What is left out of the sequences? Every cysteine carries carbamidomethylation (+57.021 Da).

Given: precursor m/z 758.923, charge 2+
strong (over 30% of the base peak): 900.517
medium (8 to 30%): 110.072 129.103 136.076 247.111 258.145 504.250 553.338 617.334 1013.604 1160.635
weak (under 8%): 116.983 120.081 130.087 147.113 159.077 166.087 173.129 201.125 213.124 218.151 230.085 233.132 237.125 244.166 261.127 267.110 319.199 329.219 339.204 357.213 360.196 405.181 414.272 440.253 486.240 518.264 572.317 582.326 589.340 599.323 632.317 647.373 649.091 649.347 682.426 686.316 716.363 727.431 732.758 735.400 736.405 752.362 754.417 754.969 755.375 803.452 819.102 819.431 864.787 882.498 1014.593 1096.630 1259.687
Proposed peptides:
1) TGVVM[Oxidation]IPGVSQLTAK 99%
Chemical formula: C66H117N17O21S
Explained intensity: 71%
From protein: Acyl-coenzyme A synthetase ACSM5, mitochondrial (Acsm5, Q8BGA8)
Taxon: Mus musculus
Observed mass: 1515.831 Da
Residues whose order the peaks leave open: T1-G2, P7-V9, S10-L12
Peak assignments:
* 900.517 = y9
* 258.145 = b3
* 504.250 = b5
* 1013.604 = y10
* 1160.635 = y11
* 129.103 = y1-H2O
* 247.111 = internal VM[Oxidation]
* 617.334 = b6
* 553.338 = b6-CH4SO
* 589.340 = a6
* 147.113 = y1
* 486.240 = b5-H2O
* 440.253 = b5-CH4SO
* 357.213 = b4
* 647.373 = y6
* 159.077 = b2
* 360.196 = internal VM[Oxidation]I
* 582.326 = internal PGVSQL
* 882.498 = y9-H2O
* 130.087 = y1-NH3
* 414.272 = y4-H2O
* 233.132 = internal M[Oxidation]I-CO
* 261.127 = internal M[Oxidation]I
* 329.219 = a4
* 218.151 = y2
* 599.323 = b6-H2O
* 339.204 = b4-H2O
* 319.199 = y3
* 201.125 = y2-NH3

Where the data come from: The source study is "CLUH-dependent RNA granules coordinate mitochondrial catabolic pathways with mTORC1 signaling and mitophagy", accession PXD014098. Source organism: Mus musculus. The study asks how the mRNA-binding protein CLUH organises mitochondrial metabolism in liver cells in response to nutrients. Label-free proteomics compared primary hepatocytes from liver-specific Cluh knockout mice and wild-type littermates, under basal glucose-rich medium and after 2 h of HBSS starvation. The digesting enzyme was trypsin. Instrument and fragmentation method: Q Exactive, HCD.